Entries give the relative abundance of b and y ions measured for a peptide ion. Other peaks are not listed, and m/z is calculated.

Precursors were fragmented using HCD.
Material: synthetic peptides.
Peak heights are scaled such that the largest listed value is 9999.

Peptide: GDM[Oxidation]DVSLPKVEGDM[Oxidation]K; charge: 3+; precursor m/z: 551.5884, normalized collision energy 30
147.113/3423 "y1"
173.056/2250 "b2"
294.148/6528 "y2"
320.091/2527 "b3"
435.118/1858 "b4"
460.231/9999 "y8^2"
466.197/1894 "y4"
516.773/2313 "y9^2"
560.289/7533 "y10^2"
595.239/2424 "y5"
609.824/4016 "y11^2"
667.337/6982 "y12^2"
694.308/3867 "y6"
740.855/3144 "y13^2"
822.403/751 "y7"
919.455/4804 "y8"

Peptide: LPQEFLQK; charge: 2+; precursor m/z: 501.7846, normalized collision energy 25
147.113/307 "y1"
211.144/423 "b2"
268.166/7 "y4^2"
275.171/152 "y2"
339.203/74 "b3"
388.255/98 "y3"
396.716/260 "y6^2"
445.243/9999 "y7^2"
468.245/95 "b4"
535.324/227 "y4"
615.314/188 "b5"
664.366/462 "y5"
728.398/156 "b6"
792.425/1090 "y6"
856.456/138 "b7"
889.478/832 "y7"

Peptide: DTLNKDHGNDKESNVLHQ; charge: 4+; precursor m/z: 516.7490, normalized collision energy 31
147.076/9252 "y1"
217.082/5288 "b2"
248.648/306 "y4^2"
284.135/6659 "y2"
330.166/275 "b3"
397.219/3847 "y3"
412.698/1003 "b7^2"
441.209/659 "b8^2"
444.209/273 "b4"
456.544/339 "b12^3"
459.888/1249 "y12^3"
477.754/1135 "y8^2"
485.555/706 "b13^3"
496.288/2634 "y4"
498.231/800 "b9^2"
535.267/1052 "y9^2"
540.929/1473 "y14^3"
555.744/1448 "b10^2"
556.592/334 "b15^3"
572.304/215 "b5"
578.943/8153 "y15^3"
592.289/824 "y10^2"
610.331/1671 "y5"
616.638/9999 "y16^3"
619.792/1357 "b11^2"
620.799/4052 "y11^2"
639.973/1239 "b17^3"
650.321/909 "y17^3"
684.313/840 "b12^2"
687.331/1254 "b6"
689.329/2563 "y12^2"
697.363/3244 "y6"
727.829/1245 "b13^2"
746.842/2008 "y13^2"
784.850/994 "b14^2"
810.890/1206 "y14^2"
824.390/413 "b7"
826.405/2595 "y7"
834.385/1996 "b15^2"
867.911/701 "y15^2"
881.411/277 "b8"
890.927/1981 "b16^2"
954.500/235 "y8"
1110.481/323 "b10"

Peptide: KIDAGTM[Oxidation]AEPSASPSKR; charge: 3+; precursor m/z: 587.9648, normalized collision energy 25
175.119/161 "y1"
242.186/408 "b2"
244.153/271 "y4^2"
287.669/305 "y5^2"
323.188/171 "y6^2"
357.213/507 "b3"
366.704/102 "y7^2"
367.181/1129 "b7^2"
390.246/26 "y3"
402.700/1528 "b8^2"
415.230/9999 "y8^2"
428.250/277 "b4"
467.221/2096 "b9^2"
479.751/290 "y9^2"
485.272/107 "b5"
487.299/978 "y4"
515.270/173 "y10^2"
515.747/184 "b10^2"
559.263/136 "b11^2"
574.331/1092 "y5"
586.320/428 "b6"
594.782/164 "b12^2"
638.298/138 "b13^2"
639.311/137 "y12^2"
645.368/840 "y6"
667.822/415 "y13^2"
703.341/766 "y14^2"
732.400/804 "y7"
733.355/1207 "b7"
760.854/2291 "y15^2"
804.392/2203 "b8"
817.396/1581 "y16^2"
829.453/8002 "y8"
933.435/2773 "b9"
958.495/160 "y9"
1029.532/107 "y10"
1117.519/42 "b11"
1188.557/53 "b12"
1275.589/37 "b13"

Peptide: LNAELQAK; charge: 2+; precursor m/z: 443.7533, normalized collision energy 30
147.113/920 "y1"
218.150/2563 "y2"
228.134/4543 "b2"
299.171/615 "b3"
330.190/269 "y6^2"
346.208/2308 "y3"
428.214/797 "b4"
459.293/5981 "y4"
588.335/3125 "y5"
659.372/9999 "y6"
669.357/461 "b6"
773.415/7167 "y7"

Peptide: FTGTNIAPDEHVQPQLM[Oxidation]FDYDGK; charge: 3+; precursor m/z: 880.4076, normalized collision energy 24
147.113/119 "y1"
204.134/1432 "y2"
249.123/2284 "b2"
306.145/238 "b3"
319.161/583 "y3"
407.193/934 "b4"
482.225/1110 "y4"
521.235/911 "b5"
592.273/321 "b11^2"
597.251/338 "y5"
615.279/1390 "y10^2"
634.320/1942 "b6"
641.807/235 "b12^2"
679.308/153 "y11^2"
705.357/937 "b7"
705.836/570 "b13^2"
744.320/496 "y6"
797.372/468 "y13^2"
861.893/1265 "y14^2"
891.355/433 "y7"
917.436/222 "b9"
919.407/238 "y15^2"
967.933/7167 "y16^2"
1003.452/9999 "y17^2"
1004.439/5766 "y8"
1059.994/2109 "y18^2"
1117.015/1848 "y19^2"
1132.498/108 "y9"
1167.539/625 "y20^2"
1196.050/2398 "y21^2"
1229.551/2544 "y10"
1246.574/381 "y22^2"
1247.055/395 "b22^2"
1282.606/159 "b12"
1357.609/521 "y11"
1410.665/240 "b13"
1456.678/149 "y12"

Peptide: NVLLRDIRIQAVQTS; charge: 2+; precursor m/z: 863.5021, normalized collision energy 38
106.050/1050 "y1"
207.098/2268 "y2"
214.119/8232 "b2"
327.203/4035 "b3"
335.156/1247 "y3"
490.804/2340 "b8^2"
596.388/1512 "b5"
611.375/1411 "b10^2"
646.893/2059 "b11^2"
711.415/9999 "b6"
760.457/2030 "b13^2"
810.981/940 "b14^2"
902.505/1151 "y8"
1015.589/8236 "y9"
1130.616/1202 "y10"

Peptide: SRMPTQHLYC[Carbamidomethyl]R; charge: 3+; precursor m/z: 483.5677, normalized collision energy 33
175.119/4487 "y1"
244.140/1266 "b2"
335.150/1037 "y2"
374.682/4084 "y5^2"
375.181/3322 "b3"
419.703/2842 "b7^2"
476.245/880 "b8^2"
498.213/8866 "y3"
573.281/3178 "b5"
611.297/9999 "y4"
701.340/9579 "b6"
748.356/3630 "y5"
838.399/1110 "b7"

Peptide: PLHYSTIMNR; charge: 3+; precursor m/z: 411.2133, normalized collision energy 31
174.605/170 "b3^2"
175.119/1844 "y1"
210.605/178 "y3^2"
211.144/186 "b2"
256.137/297 "b4^2"
267.147/203 "y4^2"
289.162/1910 "y2"
299.653/1052 "b5^2"
348.203/3098 "b3"
350.177/42 "b6^2"
420.202/9999 "y3"
511.266/989 "b4"
533.286/2937 "y4"
598.298/500 "b5"
634.334/1763 "y5"
699.346/697 "b6"
721.366/1047 "y6"
884.429/522 "y7"

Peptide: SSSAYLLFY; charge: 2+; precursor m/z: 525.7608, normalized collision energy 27
182.081/9999 "y1"
329.150/6064 "y2"
496.204/1019 "b5"
609.288/1461 "b6"
722.372/1476 "b7"

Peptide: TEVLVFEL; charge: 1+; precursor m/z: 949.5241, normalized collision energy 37
132.102/121 "y1"
231.098/9999 "b2"
261.145/85 "y2"
330.166/7118 "b3"
408.213/68 "y3"
443.250/1130 "b4"
542.318/80 "b5"

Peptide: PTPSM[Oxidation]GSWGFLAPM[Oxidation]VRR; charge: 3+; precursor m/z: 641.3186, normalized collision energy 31
175.119/1449 "y1"
199.108/6026 "b2"
337.692/339 "y5^2"
373.211/274 "y6^2"
531.797/887 "y9^2"
624.837/1069 "y10^2"
668.353/698 "y11^2"
674.377/539 "y5"
696.864/3510 "y12^2"
745.414/285 "y6"
770.382/2619 "y13^2"
813.898/4532 "y14^2"
862.424/9999 "y15^2"
912.948/1472 "y16^2"